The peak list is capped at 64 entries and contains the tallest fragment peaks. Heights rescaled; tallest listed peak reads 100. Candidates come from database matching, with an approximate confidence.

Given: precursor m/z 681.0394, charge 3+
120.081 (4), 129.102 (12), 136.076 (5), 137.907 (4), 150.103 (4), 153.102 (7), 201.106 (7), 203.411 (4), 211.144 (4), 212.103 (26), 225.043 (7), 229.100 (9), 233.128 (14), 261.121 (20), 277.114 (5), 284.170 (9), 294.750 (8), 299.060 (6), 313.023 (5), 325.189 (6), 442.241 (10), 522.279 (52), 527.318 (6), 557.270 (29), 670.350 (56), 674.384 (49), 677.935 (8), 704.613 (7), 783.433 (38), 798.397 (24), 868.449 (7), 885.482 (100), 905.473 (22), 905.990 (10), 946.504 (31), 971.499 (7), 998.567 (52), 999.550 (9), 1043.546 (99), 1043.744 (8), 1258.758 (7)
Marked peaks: 284.170 y2 | 442.241 y4 | 557.270 y5 | 670.350 y6 | 783.433 y7 | 946.504 y8 | 1043.546 y9 | 522.279 y9^2 | 527.318 b5 | 674.384 b6 | 885.482 b8 | 998.567 b9 | 129.102 y1-H2O | 868.449 b8-NH3 | 211.144 internal LP | 212.103 internal PN | 233.128 internal PY-CO | 261.121 internal PY | 325.189 internal PNL | 120.081 immonium F | 136.076 immonium Y
Proposed peptides: {"KLGLDFPNLPYLIDGTHK": "99%"}
Modified residues: none
Theoretical neutral mass: 2040.1044 Da
Error: -3.9 ppm
Intensity explained: 79%
Bonds covered: 10 of 17
Source protein: Glutathione S-transferase Mu 2 (GSTM2, P28161)
Neutral mass: 2040.096 Da
Order not shown by the fragments: K1-D5, P7-N8, G15-T16, H17-K18

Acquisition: The specimen is from Homo sapiens. Acquired with HCD fragmentation.